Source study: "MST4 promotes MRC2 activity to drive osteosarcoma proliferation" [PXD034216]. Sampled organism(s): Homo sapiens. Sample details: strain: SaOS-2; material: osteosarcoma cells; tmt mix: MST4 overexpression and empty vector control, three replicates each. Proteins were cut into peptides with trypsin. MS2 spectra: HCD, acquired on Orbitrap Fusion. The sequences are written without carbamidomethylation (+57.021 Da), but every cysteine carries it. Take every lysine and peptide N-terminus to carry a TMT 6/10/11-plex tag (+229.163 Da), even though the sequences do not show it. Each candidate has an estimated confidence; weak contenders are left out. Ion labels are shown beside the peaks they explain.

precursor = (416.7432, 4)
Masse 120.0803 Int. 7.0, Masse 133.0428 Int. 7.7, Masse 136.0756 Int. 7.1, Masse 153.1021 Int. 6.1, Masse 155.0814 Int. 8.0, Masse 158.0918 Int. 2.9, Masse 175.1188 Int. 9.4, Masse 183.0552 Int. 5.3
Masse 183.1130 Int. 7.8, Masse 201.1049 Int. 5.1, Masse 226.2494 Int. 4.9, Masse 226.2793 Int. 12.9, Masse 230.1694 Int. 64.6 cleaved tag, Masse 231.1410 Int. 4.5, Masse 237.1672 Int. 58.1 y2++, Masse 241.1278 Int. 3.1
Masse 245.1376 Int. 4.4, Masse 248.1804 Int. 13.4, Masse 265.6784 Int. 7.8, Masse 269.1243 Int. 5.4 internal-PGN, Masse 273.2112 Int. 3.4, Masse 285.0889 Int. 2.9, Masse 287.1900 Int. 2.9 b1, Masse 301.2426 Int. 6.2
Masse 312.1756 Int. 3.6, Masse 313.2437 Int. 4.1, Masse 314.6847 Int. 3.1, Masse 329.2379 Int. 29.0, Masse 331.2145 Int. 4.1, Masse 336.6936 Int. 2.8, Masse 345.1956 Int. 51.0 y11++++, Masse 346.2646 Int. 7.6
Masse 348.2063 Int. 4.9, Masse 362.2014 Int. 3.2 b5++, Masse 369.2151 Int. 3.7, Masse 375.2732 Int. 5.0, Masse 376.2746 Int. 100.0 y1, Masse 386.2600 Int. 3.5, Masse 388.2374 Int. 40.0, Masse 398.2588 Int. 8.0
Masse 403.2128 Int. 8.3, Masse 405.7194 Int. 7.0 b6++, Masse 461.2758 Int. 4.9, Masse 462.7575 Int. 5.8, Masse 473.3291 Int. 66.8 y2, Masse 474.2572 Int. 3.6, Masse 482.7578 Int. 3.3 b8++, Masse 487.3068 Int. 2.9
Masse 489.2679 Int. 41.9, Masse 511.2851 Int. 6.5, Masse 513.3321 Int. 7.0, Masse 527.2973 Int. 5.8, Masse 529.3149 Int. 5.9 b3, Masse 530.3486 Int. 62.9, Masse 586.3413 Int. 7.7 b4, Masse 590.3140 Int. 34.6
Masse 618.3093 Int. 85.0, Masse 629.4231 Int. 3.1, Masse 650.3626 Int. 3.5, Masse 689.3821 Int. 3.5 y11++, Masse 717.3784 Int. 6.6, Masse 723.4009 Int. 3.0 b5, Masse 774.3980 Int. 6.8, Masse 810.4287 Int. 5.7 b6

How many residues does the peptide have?
12 residues long.

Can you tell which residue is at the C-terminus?
Lysine, K.

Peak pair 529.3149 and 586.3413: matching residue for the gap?
gap=57.0264; residue=glycine (G); residue mass=57.0215

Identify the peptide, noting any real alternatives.
GIEGHSPGNLPK (confident, 99%)